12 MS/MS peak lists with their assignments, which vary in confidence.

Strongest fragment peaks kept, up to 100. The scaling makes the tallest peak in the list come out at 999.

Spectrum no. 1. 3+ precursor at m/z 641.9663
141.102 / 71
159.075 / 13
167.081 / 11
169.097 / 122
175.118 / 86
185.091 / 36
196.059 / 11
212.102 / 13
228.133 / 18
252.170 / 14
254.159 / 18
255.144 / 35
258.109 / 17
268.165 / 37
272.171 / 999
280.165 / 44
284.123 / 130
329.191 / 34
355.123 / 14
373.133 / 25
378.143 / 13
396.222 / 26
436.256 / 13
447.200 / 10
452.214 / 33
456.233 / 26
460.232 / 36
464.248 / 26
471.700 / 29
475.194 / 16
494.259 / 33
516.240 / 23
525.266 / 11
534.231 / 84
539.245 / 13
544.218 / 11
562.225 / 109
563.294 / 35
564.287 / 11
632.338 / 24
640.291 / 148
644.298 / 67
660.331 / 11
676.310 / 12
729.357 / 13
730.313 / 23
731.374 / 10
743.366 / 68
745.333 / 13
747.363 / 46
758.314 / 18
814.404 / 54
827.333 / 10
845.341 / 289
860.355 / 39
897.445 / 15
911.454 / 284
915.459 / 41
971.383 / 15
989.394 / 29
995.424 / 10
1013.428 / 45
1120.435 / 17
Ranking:
- SPS(ph)PLPADPAPAVQEDPR (60%)
- S(ph)PSPLPADPAPAVQEDPR (35%)
Assigned peaks for the first candidate: 141.102 [internal-PA-CO] | 167.081 [b2-H2O] | 169.097 [internal-PA] | 175.118 [y1] | 185.091 [b2] | 228.133 [internal-VQ] | 254.159 [y2-H2O] | 255.144 [y2-NH3] | 258.109 [internal-QE] | 268.165 [internal-PAV] | 272.171 [y2] | 284.123 [internal-PAD] | 355.123 [internal-QED-H2O] | 373.133 [internal-QED] | 378.143 [internal-S(ph)PL] | 396.222 [internal-PAVQ] | 436.256 [internal-PAPAV] | 452.214 [internal-PADPA] | 456.233 [y8++] | 464.248 [b5-H3PO4] | 475.194 [internal-PS(ph)PL] | 494.259 [internal-PLPAD] | 516.240 [y4] | 525.266 [internal-PAVQE] | 534.231 [a5] | 544.218 [b5-H2O] | 562.225 [b5] | 632.338 [b7-H3PO4] | 640.291 [internal-PAVQED] | 644.298 [y5] | 730.313 [b7] | 743.366 [y6] | 747.363 [b8-H3PO4] | 814.404 [y7] | 827.333 [b8-H2O] | 845.341 [b8] | 911.454 [y8] | 915.459 [b10-H3PO4] | 995.424 [b10-H2O] | 1013.428 [b10]

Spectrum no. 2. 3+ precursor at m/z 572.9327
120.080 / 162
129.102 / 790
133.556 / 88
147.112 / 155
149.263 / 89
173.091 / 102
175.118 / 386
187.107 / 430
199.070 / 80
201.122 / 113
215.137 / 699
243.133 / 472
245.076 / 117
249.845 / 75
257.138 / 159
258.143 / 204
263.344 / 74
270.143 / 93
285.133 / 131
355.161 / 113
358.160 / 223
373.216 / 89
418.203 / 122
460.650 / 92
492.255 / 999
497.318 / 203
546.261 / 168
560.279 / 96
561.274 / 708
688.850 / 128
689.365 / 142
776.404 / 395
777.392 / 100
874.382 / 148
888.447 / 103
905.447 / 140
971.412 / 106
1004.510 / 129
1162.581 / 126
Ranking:
- IEN(deam)VGTVESKS(ph)PYGR (99%)
Mass error: -0.3 ppm; Residues the ladder does not order: I1-E2, V4-E8, S9-S11, P12-G14
Assigned peaks: 175.118 [y1] | 201.122 [internal-TV] | 215.137 [a2] | 243.133 [b2] | 245.076 [internal-EN(deam)] | 258.143 [internal-VGT] | 358.160 [b3] | 492.255 [y4] | 561.274 [y5-H3PO4] | 689.365 [y6-H3PO4] | 776.404 [y7-H3PO4] | 874.382 [y7] | 905.447 [y8-H3PO4] | 1004.510 [y9-H3PO4] | 1162.581 [y11-H3PO4]

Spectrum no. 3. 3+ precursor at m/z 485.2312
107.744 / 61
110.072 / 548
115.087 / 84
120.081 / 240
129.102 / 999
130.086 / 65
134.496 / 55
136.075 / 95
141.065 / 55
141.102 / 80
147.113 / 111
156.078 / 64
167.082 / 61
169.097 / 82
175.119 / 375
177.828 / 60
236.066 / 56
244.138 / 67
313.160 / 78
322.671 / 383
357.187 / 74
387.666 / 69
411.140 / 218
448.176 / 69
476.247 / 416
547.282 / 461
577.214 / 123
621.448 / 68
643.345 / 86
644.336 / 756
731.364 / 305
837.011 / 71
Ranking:
- SRS(ph)PSKSPASVDR (90%)
- S(ph)RSPSKSPASVDR (5%)
Mass error: -0.3 ppm; Residues the ladder does not order: S1-R2, P4-K6, S10-D12
Assigned peaks for the first candidate: 141.102 [internal-PA-CO] | 169.097 [internal-PA] | 175.119 [y1] | 244.138 [b2] | 313.160 [b3-H3PO4] | 322.671 [y6++] | 357.187 [y7-H2O++] | 411.140 [b3] | 476.247 [y4] | 547.282 [y5] | 577.214 [b5-H2O] | 644.336 [y6] | 731.364 [y7]

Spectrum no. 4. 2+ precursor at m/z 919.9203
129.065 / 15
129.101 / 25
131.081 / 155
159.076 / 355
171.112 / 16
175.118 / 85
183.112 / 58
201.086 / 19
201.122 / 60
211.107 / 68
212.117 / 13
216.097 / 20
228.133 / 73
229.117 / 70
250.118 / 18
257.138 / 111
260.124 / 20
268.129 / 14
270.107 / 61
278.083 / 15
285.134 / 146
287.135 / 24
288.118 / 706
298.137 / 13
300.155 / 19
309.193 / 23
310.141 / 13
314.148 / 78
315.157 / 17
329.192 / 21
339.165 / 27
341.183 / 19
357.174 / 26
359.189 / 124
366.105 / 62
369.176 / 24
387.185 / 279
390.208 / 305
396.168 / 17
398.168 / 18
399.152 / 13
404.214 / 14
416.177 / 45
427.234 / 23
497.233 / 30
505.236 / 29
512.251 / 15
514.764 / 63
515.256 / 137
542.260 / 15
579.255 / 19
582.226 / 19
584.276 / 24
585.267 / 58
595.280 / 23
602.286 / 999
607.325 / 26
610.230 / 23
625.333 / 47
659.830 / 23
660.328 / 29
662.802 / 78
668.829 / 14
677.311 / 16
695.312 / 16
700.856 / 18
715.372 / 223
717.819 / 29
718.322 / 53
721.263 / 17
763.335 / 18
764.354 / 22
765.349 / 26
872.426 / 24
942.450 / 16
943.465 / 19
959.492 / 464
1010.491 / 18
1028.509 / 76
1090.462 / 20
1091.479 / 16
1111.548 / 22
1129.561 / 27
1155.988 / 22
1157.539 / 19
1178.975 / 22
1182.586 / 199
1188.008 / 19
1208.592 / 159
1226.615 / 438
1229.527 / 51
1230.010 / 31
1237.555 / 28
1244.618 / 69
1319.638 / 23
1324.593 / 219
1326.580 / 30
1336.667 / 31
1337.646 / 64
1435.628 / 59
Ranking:
- SAEVQPTS(ph)PFLPDTNR (98%)
Mass error: +0.7 ppm; Residues the ladder does not order: S1-A2, P6-S8, P9-F10, T14-N15
Assigned peaks: 131.081 [a2] | 159.076 [b2] | 175.118 [y1] | 201.086 [internal-AE] | 201.122 [internal-EV-CO] | 211.107 [internal-EV-H2O] | 216.097 [internal-TN] | 228.133 [internal-VQ] | 229.117 [internal-EV] | 260.124 [a3] | 270.107 [b3-H2O] | 288.118 [b3] | 300.155 [internal-AEV] | 339.165 [internal-EVQ-H2O] | 357.174 [internal-EVQ] | 359.189 [a4] | 366.105 [internal-PTS(ph)] | 369.176 [b4-H2O] | 387.185 [b4] | 390.208 [y3] | 497.233 [b5-H2O] | 505.236 [y4] | 514.764 [y9-H3PO4++] | 584.276 [y5-H2O] | 585.267 [y5-NH3] | 602.286 [y5] | 610.230 [internal-PTS(ph)PF] | 662.802 [y11++] | 715.372 [y6] | 717.819 [y12-H2O++] | 718.322 [y12-NH3++] | 959.492 [y8] | 1028.509 [y9-H3PO4] | 1129.561 [y10-H3PO4] | 1226.615 [y11-H3PO4] | 1237.555 [b11] | 1324.593 [y11] | 1435.628 [y12-NH3]

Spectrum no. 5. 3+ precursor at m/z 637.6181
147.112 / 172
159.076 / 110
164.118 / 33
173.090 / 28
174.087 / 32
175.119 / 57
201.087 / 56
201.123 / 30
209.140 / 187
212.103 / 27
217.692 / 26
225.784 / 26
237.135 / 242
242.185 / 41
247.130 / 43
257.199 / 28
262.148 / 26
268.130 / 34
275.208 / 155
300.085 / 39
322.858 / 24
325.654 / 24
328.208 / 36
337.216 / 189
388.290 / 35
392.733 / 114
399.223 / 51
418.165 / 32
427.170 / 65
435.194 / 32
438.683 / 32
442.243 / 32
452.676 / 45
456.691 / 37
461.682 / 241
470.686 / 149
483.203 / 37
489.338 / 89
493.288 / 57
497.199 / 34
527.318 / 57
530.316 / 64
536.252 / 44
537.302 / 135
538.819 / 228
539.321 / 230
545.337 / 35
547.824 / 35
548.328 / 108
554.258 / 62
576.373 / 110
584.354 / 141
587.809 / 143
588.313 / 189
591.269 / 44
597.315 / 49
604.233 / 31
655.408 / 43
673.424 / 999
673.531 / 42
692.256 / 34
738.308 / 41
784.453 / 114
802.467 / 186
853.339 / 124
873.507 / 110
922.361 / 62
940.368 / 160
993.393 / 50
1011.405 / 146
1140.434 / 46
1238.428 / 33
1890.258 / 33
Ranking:
- HVSETDS(ph)DSAEPSTLKK (85%)
- HVS(ph)ETDSDSAEPSTLKK (5%)
Mass error: +1.0 ppm; Residues the ladder does not order: H1-V2, S3-T5, D6-S9
Assigned peaks for the first candidate: 147.112 [y1] | 159.076 [internal-SA] | 173.090 [internal-AE-CO] | 201.087 [internal-AE] | 209.140 [a2] | 237.135 [b2] | 242.185 [internal-LK] | 257.199 [y2-H2O] | 275.208 [y2] | 328.208 [y6-H2O++] | 337.216 [y6++] | 388.290 [y3] | 392.733 [y7-H2O++] | 399.223 [internal-PSTL] | 427.170 [b8-H3PO4++] | 435.194 [b4-H2O] | 470.686 [b9-H3PO4++] | 489.338 [y4] | 527.318 [internal-PSTLK] | 536.252 [b5-H2O] | 554.258 [b5] | 576.373 [y5] | 655.408 [y6-H2O] | 673.424 [y6] | 738.308 [b7-H3PO4] | 784.453 [y7-H2O] | 802.467 [y7] | 853.339 [b8-H3PO4] | 873.507 [y8] | 940.368 [b9-H3PO4] | 1011.405 [b10-H3PO4] | 1140.434 [b11-H3PO4] | 1238.428 [b11]

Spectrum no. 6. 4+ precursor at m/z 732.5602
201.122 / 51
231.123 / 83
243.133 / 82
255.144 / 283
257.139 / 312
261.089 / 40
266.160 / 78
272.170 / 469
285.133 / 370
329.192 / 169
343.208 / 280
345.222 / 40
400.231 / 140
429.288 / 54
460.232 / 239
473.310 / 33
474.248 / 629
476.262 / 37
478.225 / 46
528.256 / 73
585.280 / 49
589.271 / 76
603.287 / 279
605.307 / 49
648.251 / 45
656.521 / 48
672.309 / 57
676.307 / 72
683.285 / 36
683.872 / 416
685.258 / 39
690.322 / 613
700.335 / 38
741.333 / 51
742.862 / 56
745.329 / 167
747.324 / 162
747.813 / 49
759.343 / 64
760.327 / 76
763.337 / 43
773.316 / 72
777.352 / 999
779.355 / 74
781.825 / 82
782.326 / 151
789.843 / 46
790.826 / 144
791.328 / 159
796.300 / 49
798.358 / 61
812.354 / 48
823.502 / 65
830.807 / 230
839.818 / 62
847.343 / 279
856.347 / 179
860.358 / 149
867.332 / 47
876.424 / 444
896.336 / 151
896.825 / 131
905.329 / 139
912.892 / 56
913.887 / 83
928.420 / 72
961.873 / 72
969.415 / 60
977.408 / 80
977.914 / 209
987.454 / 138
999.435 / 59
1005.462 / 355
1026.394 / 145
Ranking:
- KHFDSTGRS(ph)S(ph)AEGASMIEVSSEMAPR (50%)
- KHFDS(ph)T(ph)GRSSAEGASMIEVSSEMAPR (15%)
- KHFDS(ph)TGRSS(ph)AEGASMIEVSSEMAPR (15%)
- KHFDS(ph)TGRS(ph)SAEGASMIEVSSEMAPR (10%)
Assigned peaks for the first candidate: 243.133 [internal-IE] | 255.144 [y2-NH3] | 257.139 [internal-HF-CO] | 261.089 [internal-EM] | 266.160 [b2] | 272.170 [y2] | 285.133 [internal-HF] | 343.208 [y3] | 474.248 [y4] | 528.256 [b4] | 585.280 [y5-H2O] | 603.287 [y5] | 672.309 [y6-H2O] | 683.285 [b12-H3PO4++] | 690.322 [y6] | 759.343 [y7-H2O] | 760.327 [y7-NH3] | 777.352 [y7] | 790.826 [b15-H3PO4++] | 791.328 [b15-H3PO4++ M+1] | 796.300 [b14++] | 830.807 [b15-H2O++] | 839.818 [b15++] | 856.347 [b16-H3PO4++] | 876.424 [y8] | 896.336 [b16-H2O++] | 896.825 [b16-NH3++] | 905.329 [b16++] | 912.892 [b17-H3PO4++] | 961.873 [b17++] | 977.408 [b18-H3PO4++] | 987.454 [y9-H2O] | 1005.462 [y9] | 1026.394 [b18++]

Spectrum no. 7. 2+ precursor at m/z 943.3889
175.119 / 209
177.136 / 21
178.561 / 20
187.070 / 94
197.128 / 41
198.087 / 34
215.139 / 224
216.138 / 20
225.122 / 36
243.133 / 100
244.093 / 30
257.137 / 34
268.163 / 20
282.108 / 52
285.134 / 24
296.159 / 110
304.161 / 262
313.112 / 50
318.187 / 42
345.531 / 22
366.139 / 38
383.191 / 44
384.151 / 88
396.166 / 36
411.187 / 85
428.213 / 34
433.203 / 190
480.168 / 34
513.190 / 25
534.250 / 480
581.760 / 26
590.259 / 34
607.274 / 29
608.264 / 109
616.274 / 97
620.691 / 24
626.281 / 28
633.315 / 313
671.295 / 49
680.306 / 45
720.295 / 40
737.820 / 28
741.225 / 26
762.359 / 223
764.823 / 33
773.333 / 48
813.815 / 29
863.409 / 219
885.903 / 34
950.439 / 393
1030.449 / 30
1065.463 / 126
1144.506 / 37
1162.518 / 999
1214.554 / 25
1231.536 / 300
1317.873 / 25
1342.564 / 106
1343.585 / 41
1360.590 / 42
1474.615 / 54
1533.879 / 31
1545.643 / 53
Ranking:
- EIANQ(deam)S(ph)PDSTEVTEER (75%)
- EIAN(deam)QS(ph)PDSTEVTEER (25%)
Assigned peaks for the first candidate: 175.119 [y1] | 215.139 [a2] | 216.138 [a2 M+1] | 225.122 [b2-H2O] | 243.133 [b2] | 244.093 [internal-NQ(deam)] | 296.159 [b3-H2O] | 304.161 [y2] | 411.187 [b4-NH3] | 428.213 [b4] | 433.203 [y3] | 534.250 [y4] | 581.760 [y10++] | 626.281 [b6-H3PO4] | 633.315 [y5] | 737.820 [y13-H3PO4++] | 762.359 [y6] | 773.333 [y14-H3PO4++] | 813.815 [y14-NH3++] | 863.409 [y7] | 950.439 [y8] | 1065.463 [y9] | 1144.506 [y10-H2O] | 1162.518 [y10] | 1231.536 [y11-H3PO4] | 1360.590 [y12-H3PO4] | 1474.615 [y13-H3PO4]

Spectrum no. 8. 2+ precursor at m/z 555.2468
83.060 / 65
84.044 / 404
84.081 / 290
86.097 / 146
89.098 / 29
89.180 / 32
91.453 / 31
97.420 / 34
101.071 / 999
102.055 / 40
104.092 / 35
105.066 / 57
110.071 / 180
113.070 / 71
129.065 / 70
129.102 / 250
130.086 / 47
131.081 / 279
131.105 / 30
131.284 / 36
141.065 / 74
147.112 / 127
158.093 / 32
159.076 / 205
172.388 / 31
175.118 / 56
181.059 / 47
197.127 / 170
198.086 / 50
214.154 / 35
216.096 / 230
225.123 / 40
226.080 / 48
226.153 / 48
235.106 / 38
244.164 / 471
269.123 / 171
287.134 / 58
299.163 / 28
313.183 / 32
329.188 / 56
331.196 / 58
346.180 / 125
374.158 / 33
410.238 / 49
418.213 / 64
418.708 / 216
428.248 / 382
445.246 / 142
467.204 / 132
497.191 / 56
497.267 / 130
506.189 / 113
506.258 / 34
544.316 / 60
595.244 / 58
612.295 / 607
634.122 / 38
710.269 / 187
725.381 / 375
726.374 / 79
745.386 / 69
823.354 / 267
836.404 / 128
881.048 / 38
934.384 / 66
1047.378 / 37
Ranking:
- ASQIDS(ph)PSPK (99%)
Mass error: -1.0 ppm; Residues the ladder does not order: A1-S2
Assigned peaks: 84.044 [imm Q-NH3] | 84.081 [imm K-NH3] | 86.097 [imm L/I] | 101.071 [imm Q] | 129.102 [y1-H2O] | 130.086 [y1-NH3] | 131.081 [a2] | 141.065 [b2-H2O] | 147.112 [y1] | 159.076 [b2] | 198.086 [internal-SQ-H2O] | 216.096 [internal-SQ] | 226.153 [y2-H2O] | 244.164 [y2] | 269.123 [b3-H2O] | 287.134 [b3] | 313.183 [y3-H2O] | 331.196 [y3] | 410.238 [y4-H2O] | 428.248 [y4] | 467.204 [y8-H2O++] | 497.267 [y5-H3PO4] | 506.258 [prec-H3PO4++] | 595.244 [y5] | 612.295 [y6-H3PO4] | 710.269 [y6] | 725.381 [y7-H3PO4] | 726.374 [y7-H3PO4 M+1] | 823.354 [y7] | 934.384 [y8-NH3]

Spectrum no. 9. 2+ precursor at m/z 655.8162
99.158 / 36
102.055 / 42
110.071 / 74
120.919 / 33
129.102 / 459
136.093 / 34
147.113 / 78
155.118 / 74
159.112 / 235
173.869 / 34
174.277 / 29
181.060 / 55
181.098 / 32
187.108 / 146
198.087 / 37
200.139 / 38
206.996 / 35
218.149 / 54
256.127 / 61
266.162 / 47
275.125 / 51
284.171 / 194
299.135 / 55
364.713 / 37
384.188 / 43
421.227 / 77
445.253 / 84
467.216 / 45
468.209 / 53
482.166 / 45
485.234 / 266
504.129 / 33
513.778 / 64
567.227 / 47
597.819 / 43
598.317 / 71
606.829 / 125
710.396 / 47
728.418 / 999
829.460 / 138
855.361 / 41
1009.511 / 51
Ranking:
- SVS(ph)QTPPIHHK (98%)
Mass error: -0.1 ppm; Residues the ladder does not order: S1-V2, S3-Q4, P6-I8
Assigned peaks: 110.071 [imm H] | 129.102 [y1-H2O] | 147.113 [y1] | 159.112 [a2] | 187.108 [b2] | 256.127 [b3-H3PO4] | 266.162 [y2-H2O] | 275.125 [internal-HH] | 284.171 [y2] | 364.713 [y6++] | 384.188 [b4-H3PO4] | 421.227 [y3] | 445.253 [internal-PPIH] | 482.166 [b4] | 485.234 [b5-H3PO4] | 513.778 [y9-H3PO4++] | 606.829 [prec-H3PO4++] | 728.418 [y6] | 829.460 [y7]

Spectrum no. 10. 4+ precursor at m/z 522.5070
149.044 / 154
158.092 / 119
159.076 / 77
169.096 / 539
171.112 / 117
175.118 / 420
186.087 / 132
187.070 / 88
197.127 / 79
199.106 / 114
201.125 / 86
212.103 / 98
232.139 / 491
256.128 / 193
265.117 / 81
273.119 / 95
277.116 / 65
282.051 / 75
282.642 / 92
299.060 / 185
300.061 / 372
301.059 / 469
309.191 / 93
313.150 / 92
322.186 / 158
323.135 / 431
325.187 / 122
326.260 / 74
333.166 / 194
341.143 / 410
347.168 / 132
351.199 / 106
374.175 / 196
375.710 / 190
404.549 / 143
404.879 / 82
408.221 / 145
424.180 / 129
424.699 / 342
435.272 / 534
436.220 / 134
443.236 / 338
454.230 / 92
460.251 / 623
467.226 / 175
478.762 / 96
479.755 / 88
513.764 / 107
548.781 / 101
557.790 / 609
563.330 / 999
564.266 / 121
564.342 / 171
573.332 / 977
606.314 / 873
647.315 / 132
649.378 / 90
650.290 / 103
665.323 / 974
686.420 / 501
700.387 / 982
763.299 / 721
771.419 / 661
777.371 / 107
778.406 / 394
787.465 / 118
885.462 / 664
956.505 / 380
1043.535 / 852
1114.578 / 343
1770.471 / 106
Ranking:
- TPKDS(ph)PGIPASANAHQLFR (85%)
- T(ph)PKDSPGIPASANAHQLFR (15%)
Mass error: -0.4 ppm; Residues the ladder does not order: T1-P2, K3-G7
Assigned peaks for the first candidate: 158.092 [y1-NH3] | 159.076 [internal-AS] | 169.096 [internal-PA] | 171.112 [a2] | 175.118 [y1] | 186.087 [internal-AN] | 199.106 [b2] | 256.128 [b5-H3PO4++] | 273.119 [internal-SAN] | 309.191 [b3-H2O] | 322.186 [y2] | 333.166 [b7-H3PO4++] | 404.549 [y11+++] | 404.879 [y11+++ M+1] | 435.272 [y3] | 443.236 [y7++] | 478.762 [y8++] | 513.764 [y9-NH3++] | 548.781 [y10-H2O++] | 557.790 [y10++] | 563.330 [y4] | 564.342 [y4 M+1] | 606.314 [y11++] | 650.290 [b13-NH3++] | 665.323 [b7-H3PO4] | 700.387 [y5] | 763.299 [b7] | 771.419 [y6] | 778.406 [b8-H3PO4] | 885.462 [y7] | 956.505 [y8] | 1043.535 [y9] | 1114.578 [y10]

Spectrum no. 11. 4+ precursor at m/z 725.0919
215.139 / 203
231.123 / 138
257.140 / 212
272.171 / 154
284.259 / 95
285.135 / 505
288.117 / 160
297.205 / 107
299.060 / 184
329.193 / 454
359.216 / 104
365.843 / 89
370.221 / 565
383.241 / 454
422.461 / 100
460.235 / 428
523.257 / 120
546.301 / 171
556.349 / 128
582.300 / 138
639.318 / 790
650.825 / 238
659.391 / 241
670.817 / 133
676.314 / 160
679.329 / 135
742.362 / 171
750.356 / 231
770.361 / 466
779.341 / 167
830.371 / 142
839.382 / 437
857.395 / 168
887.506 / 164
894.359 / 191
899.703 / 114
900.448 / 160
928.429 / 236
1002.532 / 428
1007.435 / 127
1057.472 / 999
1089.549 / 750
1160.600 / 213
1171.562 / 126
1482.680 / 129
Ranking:
- RVNPDGMSAEILDTS(ph)AASDDIIYHVK (85%)
- RVNPDGMSAEILDT(ph)SAASDDIIYHVK (10%)
Mass error: +2.4 ppm; Residues the ladder does not order: R1-N3, P4-D5, I11-T14, S15-A16, D20-I21, H24-K26
Assigned peaks for the first candidate: 288.117 [internal-SAE] | 370.221 [b3] | 383.241 [y3] | 546.301 [y4] | 582.300 [b5] | 639.318 [b6] | 650.825 [y12-H3PO4++] | 659.391 [y5] | 742.362 [a7] | 750.356 [b14++] | 770.361 [b7] | 839.382 [b8-H2O] | 857.395 [b8] | 887.506 [y7] | 900.448 [a9] | 928.429 [b9] | 1002.532 [y8] | 1057.472 [b10] | 1089.549 [y9] | 1160.600 [y10] | 1482.680 [b14-NH3]

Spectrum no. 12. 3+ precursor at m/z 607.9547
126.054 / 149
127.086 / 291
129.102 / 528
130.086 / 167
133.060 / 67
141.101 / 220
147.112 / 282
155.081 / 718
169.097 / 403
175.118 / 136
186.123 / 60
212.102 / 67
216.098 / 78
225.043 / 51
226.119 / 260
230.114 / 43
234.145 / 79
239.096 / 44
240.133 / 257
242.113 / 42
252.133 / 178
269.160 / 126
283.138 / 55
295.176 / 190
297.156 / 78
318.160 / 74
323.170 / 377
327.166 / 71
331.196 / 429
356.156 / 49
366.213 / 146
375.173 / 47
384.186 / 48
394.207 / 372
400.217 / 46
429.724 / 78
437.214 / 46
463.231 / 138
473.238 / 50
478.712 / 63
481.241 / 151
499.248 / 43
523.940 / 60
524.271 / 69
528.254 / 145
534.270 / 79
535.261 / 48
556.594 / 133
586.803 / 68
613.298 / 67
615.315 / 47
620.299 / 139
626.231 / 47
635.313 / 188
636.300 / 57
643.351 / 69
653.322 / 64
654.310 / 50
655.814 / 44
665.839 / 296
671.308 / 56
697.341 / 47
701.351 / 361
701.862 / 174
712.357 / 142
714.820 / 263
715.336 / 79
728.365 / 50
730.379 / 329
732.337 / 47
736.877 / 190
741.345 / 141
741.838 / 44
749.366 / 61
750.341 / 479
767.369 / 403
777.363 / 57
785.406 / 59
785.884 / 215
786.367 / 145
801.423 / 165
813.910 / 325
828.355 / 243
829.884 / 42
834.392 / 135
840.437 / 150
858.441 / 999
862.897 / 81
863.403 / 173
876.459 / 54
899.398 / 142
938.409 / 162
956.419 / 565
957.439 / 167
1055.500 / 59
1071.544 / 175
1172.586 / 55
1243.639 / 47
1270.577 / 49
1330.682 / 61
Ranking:
- PGPAASATNVGASSRS(ph)PSK (90%)
- PGPAASATNVGASS(ph)RSPSK (5%)
Mass error: +0.3 ppm; Residues the ladder does not order: S13-S16
Assigned peaks for the first candidate: 127.086 [a2] | 129.102 [y1-H2O] | 130.086 [y1-NH3] | 141.101 [internal-PA-CO] | 147.112 [y1] | 155.081 [b2] | 169.097 [internal-PA] | 212.102 [internal-AAS-H2O] | 216.098 [internal-TN] | 226.119 [internal-GPA] | 230.114 [internal-AAS] | 234.145 [y2] | 240.133 [internal-PAA] | 252.133 [b3] | 295.176 [a4] | 297.156 [internal-GPAA] | 323.170 [b4] | 327.166 [internal-PAAS] | 331.196 [y3] | 366.213 [a5] | 394.207 [b5] | 400.217 [y4-H3PO4] | 429.724 [y9-H3PO4++] | 463.231 [b6-H2O] | 478.712 [y9++] | 481.241 [b6] | 499.248 [internal-PAASAT] | 528.254 [y10++] | 534.270 [b7-H2O] | 556.594 [y17+++] | 586.803 [y12-H3PO4++] | 635.313 [b8-H2O] | 643.351 [y6-H3PO4] | 653.322 [b8] | 665.839 [y14-H3PO4++] | 671.308 [y13++] | 697.341 [b16-H3PO4++] | 701.351 [y15-H3PO4++] | 701.862 [y15-H3PO4++ M+1] | 714.820 [y14++] | 730.379 [y7-H3PO4] | 736.877 [y16-H3PO4++] | 741.838 [y15-NH3++] | 749.366 [b9-H2O] | 750.341 [y15++] | 767.369 [b9] | 777.363 [y16-NH3++] | 785.406 [y17-H3PO4++] | 801.423 [y8-H3PO4] | 813.910 [y18-H3PO4++] | 828.355 [y7] | 834.392 [y17++] | 858.441 [y9-H3PO4] | 862.897 [y18++] | 899.398 [y8] | 938.409 [y9-H2O] | 956.419 [y9] | 957.439 [y9 M+1] | 1055.500 [y10] | 1071.544 [y11-H3PO4] | 1172.586 [y12-H3PO4] | 1243.639 [y13-H3PO4] | 1270.577 [y12] | 1330.682 [y14-H3PO4]

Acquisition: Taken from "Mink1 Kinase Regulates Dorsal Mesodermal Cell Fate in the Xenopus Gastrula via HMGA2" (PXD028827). Species sampled: Xenopus tropicalis. Instrument | LTQ Orbitrap Elite.